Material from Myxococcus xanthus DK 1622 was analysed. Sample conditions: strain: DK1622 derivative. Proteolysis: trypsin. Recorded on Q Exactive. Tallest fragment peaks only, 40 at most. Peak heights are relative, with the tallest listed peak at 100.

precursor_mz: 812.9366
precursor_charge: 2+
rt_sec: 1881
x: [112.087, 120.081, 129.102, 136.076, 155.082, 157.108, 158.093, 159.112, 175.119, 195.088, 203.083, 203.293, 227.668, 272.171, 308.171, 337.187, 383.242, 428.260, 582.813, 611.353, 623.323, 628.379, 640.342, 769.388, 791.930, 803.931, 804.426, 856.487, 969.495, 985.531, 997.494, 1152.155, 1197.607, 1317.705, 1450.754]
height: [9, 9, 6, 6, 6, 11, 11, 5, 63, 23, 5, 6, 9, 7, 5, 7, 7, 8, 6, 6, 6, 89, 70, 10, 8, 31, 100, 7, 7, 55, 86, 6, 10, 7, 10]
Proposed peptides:
1. RTGLPDEVEPGLSVR, 90%
Calculated monoisotopic mass: 1623.8580 Da
Precursor error: +0.4 ppm
Cleavages seen: 5 of 14
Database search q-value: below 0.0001
Source protein: Cyclic nucleotide-binding domain protein (MXAN_6249, Q1CYZ5)
Residues: 413-427
Precursor neutral mass: 1623.859 Da
Residues whose order the peaks leave open: R1-L4, P5-D6, V8-E9, P10-V14
Labelled peaks:
m/z 175.119: y1 +R
m/z 628.379: y6
m/z 856.487: y8 +VE
m/z 985.531: y9 +E
m/z 1197.607: y11 +PD
m/z 428.260: b4
m/z 640.342: b6 +PD
m/z 769.388: b7 +E
m/z 997.494: b9 +VE
m/z 1450.754: b14
m/z 157.108: y1-18
m/z 158.093: y1-17
m/z 611.353: y6-17
m/z 969.495: a9
m/z 803.931: precursor-18^2
m/z 804.426: precursor-17^2
m/z 155.082: internal PG
m/z 112.087: imm R-17